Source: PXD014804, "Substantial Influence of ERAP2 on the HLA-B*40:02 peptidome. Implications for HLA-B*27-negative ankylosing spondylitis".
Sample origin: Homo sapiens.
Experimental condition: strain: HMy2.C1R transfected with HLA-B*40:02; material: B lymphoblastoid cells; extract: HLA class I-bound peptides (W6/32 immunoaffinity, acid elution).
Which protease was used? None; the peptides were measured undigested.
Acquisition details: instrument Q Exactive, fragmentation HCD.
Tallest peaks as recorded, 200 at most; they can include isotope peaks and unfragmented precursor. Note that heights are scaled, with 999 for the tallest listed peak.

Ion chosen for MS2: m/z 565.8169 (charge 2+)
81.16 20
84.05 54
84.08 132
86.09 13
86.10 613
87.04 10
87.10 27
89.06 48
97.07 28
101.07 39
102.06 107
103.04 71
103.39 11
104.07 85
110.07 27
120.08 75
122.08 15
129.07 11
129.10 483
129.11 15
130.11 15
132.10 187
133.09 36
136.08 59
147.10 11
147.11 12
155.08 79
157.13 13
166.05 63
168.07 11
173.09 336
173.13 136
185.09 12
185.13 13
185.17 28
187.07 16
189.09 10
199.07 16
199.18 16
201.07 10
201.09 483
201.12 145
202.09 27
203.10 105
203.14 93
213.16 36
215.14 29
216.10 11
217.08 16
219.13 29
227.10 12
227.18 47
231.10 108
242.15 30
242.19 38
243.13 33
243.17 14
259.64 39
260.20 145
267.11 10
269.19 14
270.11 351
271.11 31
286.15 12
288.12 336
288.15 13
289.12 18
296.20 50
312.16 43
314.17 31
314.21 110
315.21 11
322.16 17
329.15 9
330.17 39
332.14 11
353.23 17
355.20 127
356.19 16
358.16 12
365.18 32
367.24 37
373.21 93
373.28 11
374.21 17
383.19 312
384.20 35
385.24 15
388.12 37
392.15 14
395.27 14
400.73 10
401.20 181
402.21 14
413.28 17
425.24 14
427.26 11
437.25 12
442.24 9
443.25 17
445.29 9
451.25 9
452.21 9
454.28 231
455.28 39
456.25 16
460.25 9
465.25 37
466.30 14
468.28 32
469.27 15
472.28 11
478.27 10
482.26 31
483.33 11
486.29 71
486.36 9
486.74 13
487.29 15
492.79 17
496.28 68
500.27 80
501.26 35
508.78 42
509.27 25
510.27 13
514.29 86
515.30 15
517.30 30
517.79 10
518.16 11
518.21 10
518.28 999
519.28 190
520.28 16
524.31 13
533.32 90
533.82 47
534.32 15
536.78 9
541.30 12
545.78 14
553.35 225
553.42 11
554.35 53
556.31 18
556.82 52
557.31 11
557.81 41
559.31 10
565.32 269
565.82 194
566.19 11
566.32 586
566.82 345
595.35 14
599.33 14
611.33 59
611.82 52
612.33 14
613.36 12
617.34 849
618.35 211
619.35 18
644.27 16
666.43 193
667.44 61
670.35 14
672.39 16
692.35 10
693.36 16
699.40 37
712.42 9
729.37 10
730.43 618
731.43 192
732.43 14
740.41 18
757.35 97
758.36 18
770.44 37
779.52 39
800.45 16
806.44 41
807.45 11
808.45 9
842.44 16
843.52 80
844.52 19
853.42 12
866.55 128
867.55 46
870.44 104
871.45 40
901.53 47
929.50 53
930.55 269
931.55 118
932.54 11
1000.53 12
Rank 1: AESLIVPVRM[+15.9949]
Confidence in the match: 0.99
PTMs: oxidation on M10; Monoisotopic mass: 1129.6165 Da; Intensity explained: 61%; Bond coverage: 7 of 9; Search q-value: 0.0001; Neutral mass: 1129.619 Da; Residues the ladder does not order: A1-E2, P7-V8
Peaks accounted for: y1 166.05; y2 322.16; y4 518.28; y5 617.34; y6 730.43; y7 843.52; y8 930.55; b2 201.09; b3 288.12; b4 401.20; b5 514.29; b6 613.36; y4-CH4SO 454.28; y5-CH4SO 553.35; y6-CH4SO 666.43; y7-CH4SO 779.52; y8-CH4SO 866.55; b3-H2O 270.11; b4-H2O 383.19; b5-H2O 496.28; b6-H2O 595.35; a2 173.09; a4 373.21; a5 486.29; precursor-H2O 2+ 556.82; internal-SL-CO 173.13; internal-IV-CO 185.17; internal-ES-CO 189.09; internal-ES-H2O 199.07; internal-LI-CO 199.18; internal-SL 201.12; internal-IV 213.16; internal-ES 217.08; internal-LI 227.18; internal-VPV 296.20; internal-ESL-H2O 312.16; internal-SLI 314.21; internal-ESL 330.17; internal-PVR 353.23; internal-SLIV 413.28; internal-ESLI 443.25; imm(E-H2O) 84.05; imm(L/I) 86.10; imm(E) 102.06; imm(R) 129.11; imm(L/I) 13C 87.10; b2 13C 202.09; b3-H2O 13C 271.11; b3 13C 289.12; internal-SLI 13C 315.21; a4 13C 374.21; b4-H2O 13C 384.20; b4 13C 402.21; y4-CH4SO 13C 455.28; a5 13C 487.29; y4 13C 519.28; y4 13C2 520.28; y5-CH4SO 13C 554.35; precursor-H2O 2+ 13C 557.31; y5 13C 618.35; y5 13C2 619.35; y6-CH4SO 13C 667.44; y6 13C 731.43; y6 13C2 732.43; y7 13C 844.52; y8-CH4SO 13C 867.55; y8 13C 931.55
Likely also present: TETKVLQEAL, 2+, precursor 566.32. Ions: y1 132.10; y2 203.14; b2 231.10; b3 332.14; b5 559.31; b6 672.39; b7 800.45; y8 901.53; b8 929.50; b9 1000.53